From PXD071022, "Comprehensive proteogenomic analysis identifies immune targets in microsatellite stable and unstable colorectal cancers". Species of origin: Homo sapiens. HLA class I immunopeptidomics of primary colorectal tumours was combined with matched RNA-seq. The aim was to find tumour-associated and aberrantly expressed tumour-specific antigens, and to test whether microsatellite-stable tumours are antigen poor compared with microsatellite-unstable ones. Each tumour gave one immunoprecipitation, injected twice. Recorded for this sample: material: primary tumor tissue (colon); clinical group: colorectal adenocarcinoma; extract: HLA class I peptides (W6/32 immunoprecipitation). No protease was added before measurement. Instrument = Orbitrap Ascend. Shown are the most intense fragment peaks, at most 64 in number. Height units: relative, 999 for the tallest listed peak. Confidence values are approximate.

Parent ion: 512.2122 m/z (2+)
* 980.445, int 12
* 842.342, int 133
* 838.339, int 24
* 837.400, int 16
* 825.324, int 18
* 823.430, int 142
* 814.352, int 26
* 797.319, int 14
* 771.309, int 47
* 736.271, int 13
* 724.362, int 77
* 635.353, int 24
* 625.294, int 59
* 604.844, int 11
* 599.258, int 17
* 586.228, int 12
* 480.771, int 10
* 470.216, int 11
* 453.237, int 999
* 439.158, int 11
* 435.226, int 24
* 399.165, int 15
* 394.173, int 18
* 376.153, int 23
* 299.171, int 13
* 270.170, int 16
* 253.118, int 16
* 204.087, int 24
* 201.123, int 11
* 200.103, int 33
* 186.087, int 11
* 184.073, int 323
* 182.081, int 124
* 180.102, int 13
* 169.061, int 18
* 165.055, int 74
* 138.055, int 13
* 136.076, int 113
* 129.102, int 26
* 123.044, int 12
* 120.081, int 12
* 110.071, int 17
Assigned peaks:
  110.071 immonium H
  120.081 immonium F
  136.076 immonium Y
  169.061 b(2)-NH3
  182.081 y(1)
  186.087 b(2)
  253.118 y(2)
  439.158 int HEGD
  470.216 b(4)
  599.258 b(5)
  771.309 b(7)
  814.352 a(8)
  825.324 b(8)-NH3
  838.339 y(7)
  842.342 b(8)
Likeliest peptide: GQFHEGDAY (almost certain, 99%)
Chemical formula: C45H58N12O16
Explained intensity: 23%
Observed mass: 1022.410 Da